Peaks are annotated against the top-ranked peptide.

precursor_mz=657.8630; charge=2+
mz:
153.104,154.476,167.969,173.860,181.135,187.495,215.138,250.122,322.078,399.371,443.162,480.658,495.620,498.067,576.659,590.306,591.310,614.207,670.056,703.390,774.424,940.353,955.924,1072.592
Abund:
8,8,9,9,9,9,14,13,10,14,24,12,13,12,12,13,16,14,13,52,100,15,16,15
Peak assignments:
- 590.306: y5+
- 703.390: y6+ +L
- 774.424: y7+ +A
- 1072.592: y10+ +ANL
- 215.138: a2+
Candidate: ELANLALIMGNR - 90%
Theoretical neutral mass: 1313.7126 Da | Mass error: -0.8 ppm | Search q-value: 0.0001 | Species: Arabidopsis thaliana | Stretches of unproven order: E1-L2, A3-L5, I8-R12

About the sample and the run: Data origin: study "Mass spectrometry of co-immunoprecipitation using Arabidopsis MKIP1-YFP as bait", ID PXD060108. Taxon: Arabidopsis thaliana. Sample details: strain: Col-0; extract: anti-YFP co-immunoprecipitate. Digest: trypsin. Run on Q Exactive. Processing: isotope clusters collapsed and converted to charge 1; other peaks left as measured.